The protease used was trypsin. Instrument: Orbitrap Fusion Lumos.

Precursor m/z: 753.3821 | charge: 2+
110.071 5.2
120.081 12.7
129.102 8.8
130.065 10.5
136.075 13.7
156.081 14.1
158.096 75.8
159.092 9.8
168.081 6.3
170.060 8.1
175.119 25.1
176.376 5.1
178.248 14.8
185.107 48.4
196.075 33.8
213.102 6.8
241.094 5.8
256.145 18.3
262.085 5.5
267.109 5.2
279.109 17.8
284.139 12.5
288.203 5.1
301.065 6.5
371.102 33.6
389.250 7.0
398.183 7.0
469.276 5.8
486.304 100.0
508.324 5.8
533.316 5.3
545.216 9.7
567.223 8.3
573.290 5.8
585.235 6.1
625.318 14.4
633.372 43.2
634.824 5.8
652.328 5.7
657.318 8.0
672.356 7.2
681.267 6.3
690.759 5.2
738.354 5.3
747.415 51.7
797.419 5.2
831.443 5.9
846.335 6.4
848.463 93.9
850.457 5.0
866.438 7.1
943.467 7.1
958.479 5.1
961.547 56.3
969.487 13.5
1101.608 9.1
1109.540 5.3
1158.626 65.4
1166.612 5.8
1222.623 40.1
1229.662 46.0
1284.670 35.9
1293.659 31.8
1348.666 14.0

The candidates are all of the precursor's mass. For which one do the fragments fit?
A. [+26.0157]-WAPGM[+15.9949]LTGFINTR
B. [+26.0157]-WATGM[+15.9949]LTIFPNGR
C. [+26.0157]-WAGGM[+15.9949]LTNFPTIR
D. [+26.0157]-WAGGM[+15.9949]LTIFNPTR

It is C, [+26.0157]-WAGGM[+15.9949]LTNFPTIR. For the b and y ions, the match counts are 5 for A, 5 for B, 14 for C and 10 for D.

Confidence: 85%
Annotated peaks:
120.081 → immonium F
159.092 → immonium W
175.119 → y1+
185.107 → a1+
213.102 → b1+
256.145 → a2+
262.085 → internal GGM[+15.9949]
284.139 → b2+
288.203 → y2+
389.250 → y3+
398.183 → b4+
469.276 → y4-NH3+
486.304 → y4+
545.216 → b5+
633.372 → y5+
747.415 → y6+
831.443 → y7-NH3+
848.463 → y7+
961.547 → y8+
1101.608 → y10-CH4SO+
1158.626 → y11-CH4SO+
1222.623 → y11+
1229.662 → y12-CH4SO+
1293.659 → y12+